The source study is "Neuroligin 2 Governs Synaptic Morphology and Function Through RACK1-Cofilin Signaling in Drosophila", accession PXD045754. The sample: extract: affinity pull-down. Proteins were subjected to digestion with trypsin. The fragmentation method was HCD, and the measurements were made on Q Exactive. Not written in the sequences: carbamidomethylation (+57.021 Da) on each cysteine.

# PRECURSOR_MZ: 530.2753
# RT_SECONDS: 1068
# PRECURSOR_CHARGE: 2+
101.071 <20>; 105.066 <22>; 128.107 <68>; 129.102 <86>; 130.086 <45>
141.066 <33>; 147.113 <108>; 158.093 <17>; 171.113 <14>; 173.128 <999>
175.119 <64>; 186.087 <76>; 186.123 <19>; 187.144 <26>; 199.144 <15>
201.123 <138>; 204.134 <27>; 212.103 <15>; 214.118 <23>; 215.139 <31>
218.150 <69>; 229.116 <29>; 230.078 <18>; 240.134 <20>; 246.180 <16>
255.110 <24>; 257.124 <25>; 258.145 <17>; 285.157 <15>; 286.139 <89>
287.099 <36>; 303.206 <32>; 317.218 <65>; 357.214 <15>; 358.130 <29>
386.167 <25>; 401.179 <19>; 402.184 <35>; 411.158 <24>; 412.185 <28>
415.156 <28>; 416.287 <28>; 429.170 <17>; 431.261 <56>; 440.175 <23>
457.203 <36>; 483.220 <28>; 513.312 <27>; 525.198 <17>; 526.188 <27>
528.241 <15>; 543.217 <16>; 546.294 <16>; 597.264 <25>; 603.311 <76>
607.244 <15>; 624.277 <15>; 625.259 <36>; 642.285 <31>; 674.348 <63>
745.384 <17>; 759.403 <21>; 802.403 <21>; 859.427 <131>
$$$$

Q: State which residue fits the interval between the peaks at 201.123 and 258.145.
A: Observed difference: 57.022. Matching residue: glycine (G). Residue mass: 57.021.

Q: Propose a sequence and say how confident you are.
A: {"SIGGAAGDNVAK": "99%"}

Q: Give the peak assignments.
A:
m/z 147.113: y1 +K
m/z 218.150: y2 +A
m/z 317.218: y3 +V
m/z 431.261: y4 +N
m/z 546.294: y5 +D
m/z 603.311: y6 +G
m/z 674.348: y7 +A
m/z 745.384: y8 +A
m/z 802.403: y9 +G
m/z 859.427: y10 +G
m/z 201.123: b2 +SI
m/z 258.145: b3 +G
m/z 129.102: y1-H2O
m/z 130.086: y1-NH3
m/z 240.134: b3-H2O
m/z 173.128: a2
m/z 171.113: int(IG)
m/z 186.087: int(GGA)
m/z 186.123: int(NV-CO)
m/z 214.118: int(NV)
m/z 230.078: int(DN)
m/z 257.124: int(GGAA)
m/z 285.157: int(NVA)
m/z 287.099: int(GDN)
m/z 386.167: int(GDNV)

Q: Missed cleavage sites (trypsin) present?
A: No missed cleavages.

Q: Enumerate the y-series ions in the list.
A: y1, y2, y3, y4, y5, y6, y7, y8, y9 and y10.